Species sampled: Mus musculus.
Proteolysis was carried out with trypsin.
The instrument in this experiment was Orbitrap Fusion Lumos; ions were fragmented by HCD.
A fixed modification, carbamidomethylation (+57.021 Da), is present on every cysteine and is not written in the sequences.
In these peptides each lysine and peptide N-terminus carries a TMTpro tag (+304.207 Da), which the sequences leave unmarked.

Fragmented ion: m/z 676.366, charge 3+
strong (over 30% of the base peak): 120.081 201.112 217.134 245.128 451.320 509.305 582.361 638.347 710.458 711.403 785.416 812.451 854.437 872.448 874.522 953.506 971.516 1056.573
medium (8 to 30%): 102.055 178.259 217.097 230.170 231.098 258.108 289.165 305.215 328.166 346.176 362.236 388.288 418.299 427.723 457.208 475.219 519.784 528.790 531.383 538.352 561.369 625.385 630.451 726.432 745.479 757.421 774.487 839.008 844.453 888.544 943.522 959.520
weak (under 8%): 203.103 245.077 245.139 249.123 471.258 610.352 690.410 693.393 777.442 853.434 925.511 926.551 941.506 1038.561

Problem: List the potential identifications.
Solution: GFEFSVPFTEMK - 0.99

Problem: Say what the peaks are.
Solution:
ion	m/z
b5-18	854.44
y1	451.32
b5	872.45
b3	638.35
y2	582.36
y4	812.45
internal PF-28	217.13
b6	971.52
y6	1056.57
b6-18	953.51
b4	785.42
y3	711.40
internal PF	245.13
immonium F	120.08
b2	509.31
internal PFT-18	328.17
a6	943.52
internal PFT	346.18
intact tag	305.22
y6^2+	528.79
y5	959.52
y6-18^2+	519.78
a5	844.45
internal PFTE	475.22
b1	362.24
a4	757.42
internal TE	231.10
immonium E	102.06
y3-18	693.39
a3	610.35
internal FT	249.12
internal TE-28	203.10
y5-18	941.51
y5-18^2+	471.26
y6-18	1038.56
Another precursor seems to contribute: IIVDELKQEVISTSSK, 4+, precursor 676.16. Ions: b2 531.38, y2 538.35, y3 625.39, b3 630.45, y4 726.43, b4 745.48, b5 874.52, y6 926.55